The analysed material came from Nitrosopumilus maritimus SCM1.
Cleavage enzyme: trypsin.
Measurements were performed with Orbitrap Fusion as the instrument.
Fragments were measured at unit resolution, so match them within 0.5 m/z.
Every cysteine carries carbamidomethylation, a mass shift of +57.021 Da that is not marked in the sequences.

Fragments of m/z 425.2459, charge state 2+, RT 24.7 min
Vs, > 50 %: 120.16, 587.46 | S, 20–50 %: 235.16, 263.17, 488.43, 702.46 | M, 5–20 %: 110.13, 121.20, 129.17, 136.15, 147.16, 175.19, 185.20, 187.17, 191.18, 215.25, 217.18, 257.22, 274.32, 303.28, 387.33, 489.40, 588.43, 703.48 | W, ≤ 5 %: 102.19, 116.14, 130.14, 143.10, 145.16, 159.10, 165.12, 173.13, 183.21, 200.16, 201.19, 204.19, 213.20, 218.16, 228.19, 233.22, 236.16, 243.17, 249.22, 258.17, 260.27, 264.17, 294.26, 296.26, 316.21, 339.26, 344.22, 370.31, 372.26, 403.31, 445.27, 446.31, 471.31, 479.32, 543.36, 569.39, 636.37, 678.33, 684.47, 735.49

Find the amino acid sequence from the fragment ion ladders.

Taking the precursor at m/z 425.2459 with its charge of 2+, we get a neutral mass of 848.477 Da.

y series, C-terminal residue first, counted from water plus a proton (19.018):
y1 175.19: +156.17 = R
y2 274.32: +99.13 = V
y3 387.33: +113.01 = L/I
y4 488.43: +101.10 = T
y5 587.46: +99.03 = V
y6 702.46: +115.00 = D
MH+ - last y ion: 147.02 = F

The peptide assignment is FDVTLVR, for which the calculated mass is 848.476 Da. The ladders do not distinguish L from I.

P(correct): 0.99
Ions assigned: y5 at 587.46 | y4 at 488.43 | y6 at 702.46 | a2 at 235.16 | b2 at 263.17 | y1 at 175.19 | y5 13C at 588.43 | y6 13C at 703.48 | y3 at 387.33 | y4 13C at 489.40 | y2-17 at 257.22 | y2 at 274.32 | y3-17 at 370.31 | y6-18 at 684.47 | y4-17 at 471.31 | y5-18 at 569.39 | b4-18 at 445.27 | b3-18 at 344.22